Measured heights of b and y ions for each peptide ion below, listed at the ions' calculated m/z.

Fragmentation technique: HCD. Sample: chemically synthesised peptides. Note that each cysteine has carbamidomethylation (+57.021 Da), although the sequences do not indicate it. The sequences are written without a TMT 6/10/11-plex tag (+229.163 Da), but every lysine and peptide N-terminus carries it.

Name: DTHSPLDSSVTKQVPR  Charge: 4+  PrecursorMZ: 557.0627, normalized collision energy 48
175.119	260 "y(1)",
272.172	330 "y(2)",
292.156	300 "b(3)²⁺",
335.672	260 "b(4)²⁺",
345.197	1000 "b(1)",
371.240	70 "y(3)",
384.198	80 "b(5)²⁺",
428.782	30 "y(5)²⁺",
446.245	760 "b(2)",
479.306	40 "y(6)²⁺",
499.299	50 "y(4)",
528.840	40 "y(7)²⁺",
572.356	40 "y(8)²⁺",
583.304	170 "b(3)",
615.872	170 "y(9)²⁺",
670.336	70 "b(4)",
673.385	90 "y(10)²⁺",
729.927	40 "y(11)²⁺",
778.454	10 "y(12)²⁺",
856.557	10 "y(5)",
957.604	30 "y(6)",
1230.737	10 "y(9)"

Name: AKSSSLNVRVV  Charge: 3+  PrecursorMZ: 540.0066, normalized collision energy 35
118.086	43 "y(1)",
217.155	97 "y(2)",
301.207	75 "b(1)",
329.736	140 "b(2)²⁺",
373.256	107 "y(3)",
416.768	118 "b(4)²⁺",
460.284	323 "b(5)²⁺",
472.324	43 "y(4)",
516.826	344 "b(6)²⁺",
573.848	1000 "b(7)²⁺",
586.367	65 "y(5)",
623.382	301 "b(8)²⁺",
659.406	161 "y(10)²⁺",
699.451	32 "y(6)",
786.483	54 "y(7)",
873.515	43 "y(8)",
960.547	86 "y(9)"

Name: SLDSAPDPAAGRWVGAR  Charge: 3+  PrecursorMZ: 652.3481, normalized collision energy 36
175.119	60 "y(1)",
303.178	10 "y(3)",
317.202	30 "b(1)",
430.286	20 "b(2)",
520.791	1000 "y(10)²⁺",
545.313	110 "b(3)",
588.325	30 "y(5)",
632.345	60 "b(4)",
703.382	100 "b(5)",
705.865	40 "y(14)²⁺",
763.379	10 "y(15)²⁺",
855.444	50 "b(15)²⁺",
890.963	10 "b(16)²⁺",
915.462	300 "b(7)",
1040.575	20 "y(10)"

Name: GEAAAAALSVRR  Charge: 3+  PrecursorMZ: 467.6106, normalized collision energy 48
175.119	1000 "y(1)",
215.648	20 "y(3)²⁺",
259.164	40 "y(4)²⁺",
287.192	120 "b(1)",
315.706	40 "y(5)²⁺",
331.220	20 "y(2)",
351.224	40 "y(6)²⁺",
386.743	30 "y(7)²⁺",
416.234	560 "b(2)",
422.262	30 "y(8)²⁺",
430.288	20 "y(3)",
457.780	20 "y(9)²⁺",
487.271	720 "b(3)",
493.299	20 "y(10)²⁺",
517.320	50 "y(4)",
558.308	720 "b(4)",
629.346	390 "b(5)",
700.383	130 "b(6)",
771.420	30 "b(7)",
843.516	10 "y(8)"

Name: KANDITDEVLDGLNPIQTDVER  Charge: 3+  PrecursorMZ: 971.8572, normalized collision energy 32
175.119	90 "y(1)",
304.162	30 "y(2)",
386.758	20 "b(3)²⁺",
403.230	120 "y(3)",
444.271	470 "b(4)²⁺",
479.254	80 "y(8)²⁺",
500.813	110 "b(5)²⁺",
518.257	40 "y(4)",
536.275	30 "y(9)²⁺",
551.337	100 "b(6)²⁺",
587.428	30 "b(1)",
608.851	620 "b(7)²⁺",
619.305	110 "y(5)",
658.465	10 "b(2)",
673.372	1000 "b(8)²⁺",
722.906	720 "b(9)²⁺",
747.363	160 "y(6)",
772.508	10 "b(3)",
779.448	240 "b(10)²⁺",
836.962	470 "b(11)²⁺",
860.447	50 "y(7)",
865.472	410 "b(12)²⁺",
887.535	70 "b(4)",
922.014	130 "b(13)²⁺",
957.500	620 "y(8)",
979.036	190 "b(14)²⁺",
1000.619	30 "b(5)",
1027.562	20 "b(15)²⁺",
1071.543	290 "y(9)",
1084.104	10 "b(16)²⁺",
1101.667	20 "b(6)",
1184.627	60 "y(10)",
1216.694	50 "b(7)",
1241.648	240 "y(11)",
1345.736	60 "b(8)",
1356.675	190 "y(12)",
1370.226	10 "b(21)²⁺",
1444.805	50 "b(9)",
1469.759	120 "y(13)",
1557.889	20 "b(10)",
1568.828	20 "y(14)",
1672.916	20 "b(11)",
1697.870	20 "y(15)"

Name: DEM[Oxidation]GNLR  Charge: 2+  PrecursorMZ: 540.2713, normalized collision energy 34
175.119	1000 "y(1)",
288.203	120 "y(2)",
345.197	820 "b(1)",
402.246	90 "y(3)",
459.267	400 "y(4)",
474.240	570 "b(2)",
606.303	200 "y(5)",
621.275	150 "b(3)",
678.297	70 "b(4)",
735.345	320 "y(6)",
792.340	420 "b(5)",
905.424	250 "b(6)"

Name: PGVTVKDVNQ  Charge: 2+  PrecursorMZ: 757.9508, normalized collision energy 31
147.076	20 "y(1)",
261.119	40 "y(2)",
384.244	80 "b(2)",
483.313	180 "b(3)",
520.847	120 "b(6)²⁺",
578.361	1000 "b(7)²⁺",
584.361	80 "b(4)",
627.895	280 "b(8)²⁺",
683.429	70 "b(5)",
684.916	590 "b(9)²⁺",
832.473	90 "y(5)",
931.541	60 "y(6)",
1032.589	140 "y(7)",
1040.687	10 "b(6)",
1131.657	30 "y(8)",
1155.714	30 "b(7)",
1188.679	50 "y(9)",
1254.782	10 "b(8)"

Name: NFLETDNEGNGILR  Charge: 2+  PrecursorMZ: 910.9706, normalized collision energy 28
175.119	320 "y(1)",
288.203	80 "y(2)",
344.213	440 "b(1)",
458.309	80 "y(4)",
491.282	420 "b(2)",
604.366	410 "b(3)",
629.373	470 "y(6)",
733.408	480 "b(4)",
834.456	120 "b(5)",
872.458	1000 "y(8)",
949.483	840 "b(6)",
1063.526	90 "b(7)",
1088.533	290 "y(10)",
1192.568	300 "b(8)",
1217.576	320 "y(11)",
1330.660	290 "y(12)",
1477.728	200 "y(13)",
1646.822	140 "b(13)"

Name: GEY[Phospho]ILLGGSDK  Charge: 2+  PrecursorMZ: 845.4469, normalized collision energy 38
287.192	190 "b(1)",
376.276	990 "y(1)",
416.234	390 "b(2)",
491.303	100 "y(2)",
578.335	90 "y(3)",
635.356	160 "y(4)",
659.264	360 "b(3)",
692.378	720 "y(5)",
772.348	350 "b(4)",
805.462	1000 "y(6)",
885.432	380 "b(5)",
918.546	260 "y(7)",
998.516	180 "b(6)",
1031.630	60 "y(8)",
1055.538	50 "b(7)",
1112.559	20 "b(8)",
1274.660	20 "y(9)",
1314.618	80 "b(10)"

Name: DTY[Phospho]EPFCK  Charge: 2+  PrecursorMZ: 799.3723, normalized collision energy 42
345.197	1000 "b(1)",
376.276	510 "y(1)",
446.245	520 "b(2)",
536.306	560 "y(2)",
683.375	160 "y(3)",
689.274	230 "b(3)",
780.428	770 "y(4)",
818.317	370 "b(4)",
909.470	90 "y(5)",
915.370	90 "b(5)",
1062.438	30 "b(6)",
1253.547	30 "y(7)"

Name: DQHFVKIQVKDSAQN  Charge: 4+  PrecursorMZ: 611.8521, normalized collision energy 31
133.061	610 "y(1)",
261.119	170 "y(2)",
305.661	550 "b(3)²⁺",
332.156	30 "y(3)",
345.197	570 "b(1)",
379.195	470 "b(4)²⁺",
405.241	420 "b(6)³⁺",
419.188	20 "y(4)",
428.729	160 "b(5)²⁺",
442.936	330 "b(7)³⁺",
473.256	250 "b(2)",
485.622	350 "b(8)³⁺",
518.645	140 "b(9)³⁺",
610.315	340 "b(3)",
637.731	390 "b(10)³⁺",
658.051	20 "y(13)³⁺",
663.900	70 "b(7)²⁺",
676.073	460 "b(11)³⁺",
700.737	50 "y(14)³⁺",
705.084	400 "b(12)³⁺",
727.930	50 "b(8)²⁺",
728.763	1000 "b(13)³⁺",
771.449	750 "b(14)³⁺",
777.464	70 "b(9)²⁺",
794.975	150 "y(10)²⁺",
844.509	160 "y(11)²⁺",
856.451	20 "b(5)",
891.473	70 "y(6)",
918.043	90 "y(12)²⁺",
990.542	60 "y(7)",
1118.600	40 "y(8)"

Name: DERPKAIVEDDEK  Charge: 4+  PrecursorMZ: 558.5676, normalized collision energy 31
315.674	97 "b(3)²⁺",
345.197	581 "b(1)",
376.276	387 "y(1)",
456.619	65 "b(8)³⁺",
499.633	226 "b(9)³⁺",
537.975	709 "b(10)³⁺",
542.829	129 "b(5)²⁺",
576.317	581 "b(11)³⁺",
619.332	226 "b(12)³⁺",
620.345	323 "y(3)",
629.691	1000 "y(12)³⁺",
735.372	194 "y(4)",
748.945	65 "b(9)²⁺",
801.461	65 "y(10)²⁺",
863.972	65 "b(11)²⁺",
864.415	97 "y(5)",
963.483	65 "y(6)"